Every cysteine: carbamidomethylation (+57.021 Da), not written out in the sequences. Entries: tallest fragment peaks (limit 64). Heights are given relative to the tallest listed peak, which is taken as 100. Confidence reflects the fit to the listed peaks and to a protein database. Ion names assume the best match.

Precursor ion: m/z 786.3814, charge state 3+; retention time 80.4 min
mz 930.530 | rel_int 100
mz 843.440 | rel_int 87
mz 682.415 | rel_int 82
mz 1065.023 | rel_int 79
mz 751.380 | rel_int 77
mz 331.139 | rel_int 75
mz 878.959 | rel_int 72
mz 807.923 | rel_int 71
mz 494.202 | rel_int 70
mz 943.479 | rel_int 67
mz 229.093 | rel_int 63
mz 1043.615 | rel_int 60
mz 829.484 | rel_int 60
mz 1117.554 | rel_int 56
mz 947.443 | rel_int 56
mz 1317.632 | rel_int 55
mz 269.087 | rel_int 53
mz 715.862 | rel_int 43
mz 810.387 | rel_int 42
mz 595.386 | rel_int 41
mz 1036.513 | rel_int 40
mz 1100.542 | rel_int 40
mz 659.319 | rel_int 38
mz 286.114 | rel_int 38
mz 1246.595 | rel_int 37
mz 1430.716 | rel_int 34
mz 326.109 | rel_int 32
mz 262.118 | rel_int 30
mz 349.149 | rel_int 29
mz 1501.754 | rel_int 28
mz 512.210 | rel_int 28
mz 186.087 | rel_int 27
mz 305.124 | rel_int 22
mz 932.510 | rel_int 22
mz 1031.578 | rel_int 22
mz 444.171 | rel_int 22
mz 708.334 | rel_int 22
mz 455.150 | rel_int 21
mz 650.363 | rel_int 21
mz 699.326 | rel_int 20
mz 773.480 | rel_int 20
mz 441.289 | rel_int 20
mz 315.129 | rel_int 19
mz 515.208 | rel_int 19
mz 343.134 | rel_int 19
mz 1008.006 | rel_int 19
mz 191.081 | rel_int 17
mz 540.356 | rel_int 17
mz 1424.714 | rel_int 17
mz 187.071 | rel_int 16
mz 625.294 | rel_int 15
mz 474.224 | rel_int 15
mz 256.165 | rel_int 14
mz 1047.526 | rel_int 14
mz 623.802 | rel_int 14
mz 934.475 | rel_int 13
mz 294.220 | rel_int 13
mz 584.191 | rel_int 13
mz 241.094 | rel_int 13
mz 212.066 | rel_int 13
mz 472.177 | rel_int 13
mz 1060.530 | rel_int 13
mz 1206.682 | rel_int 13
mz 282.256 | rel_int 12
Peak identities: y6 at 650.363, y7 at 810.387, y8 at 947.443, y8++ at 474.224, y9 at 1060.530, y10 at 1117.554, y11 at 1246.595, y11++ at 623.802, y12 at 1317.632, y12++ at 659.319, y13 at 1430.716, y13++ at 715.862, y14 at 1501.754, y14++ at 751.380, y15++ at 807.923, y16++ at 843.440, y17++ at 878.959, y18++ at 943.479, y19++ at 1008.006, y20++ at 1036.513, y21++ at 1065.023, y22++ at 1100.542, b2 at 229.093, b3 at 286.114, b4 at 343.134, b5 at 472.177, y18-H2O++ at 934.475, b2-NH3 at 212.066, b3-NH3 at 269.087, b4-NH3 at 326.109, b5-NH3 at 455.150, b6-NH3 at 584.191, internal AGG at 186.087, internal GE at 187.071, internal AAL at 256.165, internal AGGE at 315.129
ID: [Carbamyl]-NAGGEEAALALAEGLHCGSALFR
Confidence: high
PTMs: carbamylation on the N-terminus
Chemical formula: C99H157N31O34S
Calculated monoisotopic mass: 2356.1230 Da
Precursor mass error: -0.3 ppm
Explained intensity: 60%
Bonds covered: 17 of 22
Species: Homo sapiens
Measured neutral mass: 2356.122 Da
Order not shown by the fragments: G18-R23

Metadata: Organism of origin: Homo sapiens. Sample details: strain: BT-474; material: cultured breast cancer cells; extract: full proteome, hydrophilic strong anion exchange fractionation; fraction: 13. Digestion was done with trypsin. The data were collected using HCD fragmentation.